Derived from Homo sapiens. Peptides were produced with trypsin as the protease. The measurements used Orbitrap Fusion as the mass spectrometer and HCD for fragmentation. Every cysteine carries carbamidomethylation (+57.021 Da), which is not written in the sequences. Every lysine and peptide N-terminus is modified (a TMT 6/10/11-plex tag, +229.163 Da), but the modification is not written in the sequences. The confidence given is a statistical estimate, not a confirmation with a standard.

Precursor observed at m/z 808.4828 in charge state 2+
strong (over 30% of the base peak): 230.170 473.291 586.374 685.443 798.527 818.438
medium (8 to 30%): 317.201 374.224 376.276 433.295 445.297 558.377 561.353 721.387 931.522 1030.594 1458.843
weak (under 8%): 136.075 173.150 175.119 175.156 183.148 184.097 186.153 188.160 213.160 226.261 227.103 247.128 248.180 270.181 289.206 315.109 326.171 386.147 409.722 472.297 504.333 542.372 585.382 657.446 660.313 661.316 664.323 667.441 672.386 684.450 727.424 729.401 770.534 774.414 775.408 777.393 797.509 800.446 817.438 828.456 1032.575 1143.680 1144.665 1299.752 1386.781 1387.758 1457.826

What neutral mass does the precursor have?
Evaluating 2 × (m/z − 1.00728) gives 1614.951 Da.

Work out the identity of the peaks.
376.276 y1 +K, 433.295 y2 +G, 504.333 y3 +A, 561.353 y4 +G, 721.387 y5 +C, 818.438 y6 +P, 409.722 y6(2+), 931.522 y7 +L, 1030.594 y8 +V, 1143.680 y9 +I, 1299.752 y11 +GV, 317.201 b1 +S, 374.224 b2 +G, 473.291 b3 +V, 586.374 b4 +I, 685.443 b5 +V, 798.527 b6 +L, 667.441 b5-H2O, 289.206 a1, 445.297 a3, 558.377 a4, 657.446 a5, 770.534 a6, 213.160 internal VI, 270.181 internal GVI, 315.109 internal PCG, 386.147 internal PCGA, 230.170 whole tag

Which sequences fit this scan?
SGVIVLPCGAGK
How sure: very strong

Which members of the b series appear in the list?
b1, b2, b3, b4, b5 and b6.

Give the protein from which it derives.
General transcription and DNA repair factor IIH helicase/translocase subunit XPB (ERCC3, P19447), residues 335 to 346.

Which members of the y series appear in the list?
y1, y2, y3, y4, y5, y6, y7, y8, y9 and y11.